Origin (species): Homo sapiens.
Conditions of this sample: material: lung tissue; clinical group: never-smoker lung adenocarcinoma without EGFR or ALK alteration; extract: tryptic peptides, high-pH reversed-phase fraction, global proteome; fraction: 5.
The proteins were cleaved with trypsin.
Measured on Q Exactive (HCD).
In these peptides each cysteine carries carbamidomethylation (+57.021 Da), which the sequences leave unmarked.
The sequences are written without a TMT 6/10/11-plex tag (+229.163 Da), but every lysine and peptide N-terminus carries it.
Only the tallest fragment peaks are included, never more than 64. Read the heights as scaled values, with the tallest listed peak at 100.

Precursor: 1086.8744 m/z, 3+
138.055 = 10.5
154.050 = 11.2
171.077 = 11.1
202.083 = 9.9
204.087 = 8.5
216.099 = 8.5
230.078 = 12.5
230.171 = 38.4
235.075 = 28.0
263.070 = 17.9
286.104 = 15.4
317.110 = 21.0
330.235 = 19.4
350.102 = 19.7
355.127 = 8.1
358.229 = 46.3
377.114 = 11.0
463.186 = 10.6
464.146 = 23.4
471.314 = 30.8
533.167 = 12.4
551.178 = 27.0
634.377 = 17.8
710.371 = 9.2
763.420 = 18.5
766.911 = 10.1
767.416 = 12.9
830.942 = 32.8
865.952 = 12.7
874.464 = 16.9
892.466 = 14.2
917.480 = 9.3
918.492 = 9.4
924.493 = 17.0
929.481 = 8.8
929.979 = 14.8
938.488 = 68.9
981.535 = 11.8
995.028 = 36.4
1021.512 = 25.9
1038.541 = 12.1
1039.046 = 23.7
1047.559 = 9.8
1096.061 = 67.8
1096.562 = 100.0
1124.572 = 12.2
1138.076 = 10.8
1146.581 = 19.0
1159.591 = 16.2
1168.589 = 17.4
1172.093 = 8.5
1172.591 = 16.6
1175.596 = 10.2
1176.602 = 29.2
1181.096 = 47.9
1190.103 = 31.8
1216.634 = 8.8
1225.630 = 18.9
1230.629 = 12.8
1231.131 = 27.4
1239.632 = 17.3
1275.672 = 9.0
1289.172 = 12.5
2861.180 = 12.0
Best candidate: QLYEEEIRELQSQISDTSVVLSM(+15.99)DNS
Chance of being right: 0.90
Modified residues: oxidation on M23
Calculated monoisotopic mass: 3257.5812 Da
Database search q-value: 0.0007
Protein match: Keratin, type II cytoskeletal 8 (KRT8, P05787)
Protein's organism: Homo sapiens
Precursor neutral mass: 3257.601 Da
Order taken from the database: I7-E9, L21-S26
Annotated peaks:
1096.56: b16++ isotope
938.49: b13++
1096.06: b16++
1181.10: b18-H2O++
358.23: b1+
230.17: whole tag
995.03: b14++
830.94: b11++
1190.10: b18++
471.31: b2+
235.08: internal SM(+15.99)
1231.13: b19-NH3++
551.18: y5-H2O+
1021.51: b6+
1039.05: b15++ isotope
464.15: y4-H2O+
317.11: y3-H2O+
350.10: internal SM(+15.99)D
330.24: a1+
1146.58: b17++
763.42: b4+
263.07: internal M(+15.99)D
634.38: b3+
1239.63: b19++
874.46: b12++
929.98: b13-NH3++
892.47: b5+
767.42: b10++ isotope
1230.63: b19-H2O++
865.95: b12-NH3++
230.08: internal DN
1289.17: b20++
1038.54: b15++
377.11: internal M(+15.99)DN
1138.08: b17-NH3++
463.19: internal LSM(+15.99)D
766.91: b10++
202.08: y2-H2O+
710.37: b9++
929.48: b13-H2O++
216.10: internal QS